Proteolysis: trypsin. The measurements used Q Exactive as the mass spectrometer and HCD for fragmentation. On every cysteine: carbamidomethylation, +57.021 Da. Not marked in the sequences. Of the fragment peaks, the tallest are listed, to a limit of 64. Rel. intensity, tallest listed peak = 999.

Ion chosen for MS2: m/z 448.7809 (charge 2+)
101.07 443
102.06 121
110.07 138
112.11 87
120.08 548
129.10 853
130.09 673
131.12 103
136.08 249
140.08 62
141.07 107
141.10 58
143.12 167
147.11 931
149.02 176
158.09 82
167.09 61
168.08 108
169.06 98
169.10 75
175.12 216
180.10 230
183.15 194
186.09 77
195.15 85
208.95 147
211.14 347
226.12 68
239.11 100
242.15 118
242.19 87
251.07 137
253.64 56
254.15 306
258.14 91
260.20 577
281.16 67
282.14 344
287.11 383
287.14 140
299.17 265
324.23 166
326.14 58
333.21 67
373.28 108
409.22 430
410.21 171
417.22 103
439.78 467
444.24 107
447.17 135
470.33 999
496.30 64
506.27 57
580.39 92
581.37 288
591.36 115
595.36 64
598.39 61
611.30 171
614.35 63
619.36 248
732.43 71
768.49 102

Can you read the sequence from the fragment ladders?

The neutral mass calculated from the precursor m/z 448.7809 and charge 2+ is 895.547 Da.

y series | from C-terminus | start H2O + H+ (19.018):
y1 147.11: +128.09 = K
y2 260.20: +113.09 = L/I
y3 373.28: +113.08 = L/I
y4 470.33: +97.05 = P
y5 598.39: +128.06 = Q
y7 768.49: +170.10 = possibly A + V, or G + L/I (order not shown)
Beyond the last y ion, up to the whole peptide (MH+): 128.06 = Q

b series | from N-terminus | start H+ (1.007):
b2 186.09: +185.08 = possibly A + N, or G + Q (order not shown)
b3 299.17: +113.08 = L/I

Across the two ladders, b 186.09 to the complement of y 768.49: 57.02 = G

Result: QGLQPLLK, 895.549 Da (calculated). Telling L from I takes more than these masses.

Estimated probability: 0.99
Fragment ions: 147.11 y1 | 260.20 y2 | 373.28 y3 | 470.33 y4 | 598.39 y5 | 768.49 y7 | 186.09 b2 | 299.17 b3 | 129.10 y1-H2O | 130.09 y1-NH3 | 242.19 y2-H2O | 581.37 y5-NH3 | 168.08 b2-H2O | 169.06 b2-NH3 | 281.16 b3-H2O | 282.14 b3-NH3 | 409.22 b4-H2O | 506.27 b5-H2O | 619.36 b6-H2O | 732.43 b7-H2O | 101.07 a1 | 158.09 a2 | 439.78 prec-H2O 2+ | 183.15 internal-PL-CO | 211.14 internal-PL | 226.12 internal-QP | 242.15 internal-LQ | 324.23 internal-PLL